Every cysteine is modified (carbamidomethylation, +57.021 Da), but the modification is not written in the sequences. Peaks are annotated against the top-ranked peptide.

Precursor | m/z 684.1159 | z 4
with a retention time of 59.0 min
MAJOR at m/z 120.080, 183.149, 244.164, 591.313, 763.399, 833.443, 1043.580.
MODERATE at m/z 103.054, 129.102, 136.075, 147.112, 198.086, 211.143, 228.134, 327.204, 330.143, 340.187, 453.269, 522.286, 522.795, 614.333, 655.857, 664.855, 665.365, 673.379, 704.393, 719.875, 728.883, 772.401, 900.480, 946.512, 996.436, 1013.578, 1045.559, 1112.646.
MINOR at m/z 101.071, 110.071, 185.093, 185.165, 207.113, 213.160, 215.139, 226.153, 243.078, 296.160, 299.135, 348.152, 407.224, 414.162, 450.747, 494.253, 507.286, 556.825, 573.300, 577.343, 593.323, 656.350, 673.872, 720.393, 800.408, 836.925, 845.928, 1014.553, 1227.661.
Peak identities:
147.112: y1
244.164: y2
407.224: y3
494.253: y4
591.313: y5
296.160: y5^2
704.393: y6
833.443: y7
946.512: y8
1043.580: y9
522.286: y9^2
228.134: b2
327.204: b3
577.343: b5
900.480: b7
450.747: b7^2
1013.578: b8
507.286: b8^2
1112.646: b9
556.825: b9^2
1227.661: b10
614.333: b10^2
664.855: b11^2
728.883: b12^2
772.401: b13^2
845.928: b14^2
129.102: y1-18
226.153: y2-18
573.300: y5-18
655.857: b11-18^2
656.350: b11-17^2
719.875: b12-18^2
763.399: b13-18^2
836.925: b14-18^2
183.149: int. PL-28
185.093: int. PS
185.165: int. VL-28
211.143: int. PL
213.160: int. VL
330.143: int. PSY-18
340.187: int. PLE
348.152: int. PSY
453.269: int. PLEI
101.071: imm Q
110.071: imm H
120.080: imm F
136.075: imm Y
Best hit: LNVLHWHIVDTQSFPLEIPSYPK [99%]
Calculated mass: 2732.4326 Da
Precursor mass error: +0.7 ppm
Matched intensity: 87%
Bonds covered: 19 of 22
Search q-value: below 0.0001
Measured neutral mass: 2732.434 Da
Residues the ladder does not order: L1-N2, L4-H5, W6-H7

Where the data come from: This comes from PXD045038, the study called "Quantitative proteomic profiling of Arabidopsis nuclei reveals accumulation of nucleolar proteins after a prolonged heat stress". The biological material was derived from Arabidopsis thaliana. Digestion protease: trypsin. The peptides were measured on Q Exactive Plus.